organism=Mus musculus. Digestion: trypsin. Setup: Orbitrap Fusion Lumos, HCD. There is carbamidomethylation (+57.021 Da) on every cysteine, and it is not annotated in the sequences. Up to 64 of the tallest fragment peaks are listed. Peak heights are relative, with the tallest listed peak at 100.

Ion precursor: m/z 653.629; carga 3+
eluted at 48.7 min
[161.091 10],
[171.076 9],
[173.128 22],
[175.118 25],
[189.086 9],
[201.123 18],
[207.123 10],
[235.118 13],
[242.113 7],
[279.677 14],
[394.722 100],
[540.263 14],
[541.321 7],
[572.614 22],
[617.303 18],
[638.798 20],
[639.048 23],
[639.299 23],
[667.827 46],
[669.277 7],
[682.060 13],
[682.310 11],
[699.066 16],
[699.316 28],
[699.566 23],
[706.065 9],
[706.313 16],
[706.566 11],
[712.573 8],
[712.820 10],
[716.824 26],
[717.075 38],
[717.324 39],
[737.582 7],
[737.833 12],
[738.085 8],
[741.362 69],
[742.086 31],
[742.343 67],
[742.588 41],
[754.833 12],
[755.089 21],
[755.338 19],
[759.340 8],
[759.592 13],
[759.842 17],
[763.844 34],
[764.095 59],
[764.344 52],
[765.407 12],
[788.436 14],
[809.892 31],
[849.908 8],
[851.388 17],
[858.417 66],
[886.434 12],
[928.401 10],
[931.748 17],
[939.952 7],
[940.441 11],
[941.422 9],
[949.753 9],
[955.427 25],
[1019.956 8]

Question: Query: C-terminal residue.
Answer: The residue is arginine (R).

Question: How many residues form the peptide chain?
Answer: Residue count: 15.

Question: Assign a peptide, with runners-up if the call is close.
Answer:
#1 Y(ph)PHFTCAVDTENIRR - high, 99%

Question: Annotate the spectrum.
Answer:
175.118  y1+
279.677  y4++
788.436  y6+
394.722  y6++
617.303  y10++
667.827  y11++
741.362  y12++
809.892  y13++
540.263  y13+++
858.417  y14++
572.614  y14+++
541.321  y4-NH3+
886.434  y7-NH3+
849.908  y14-NH3++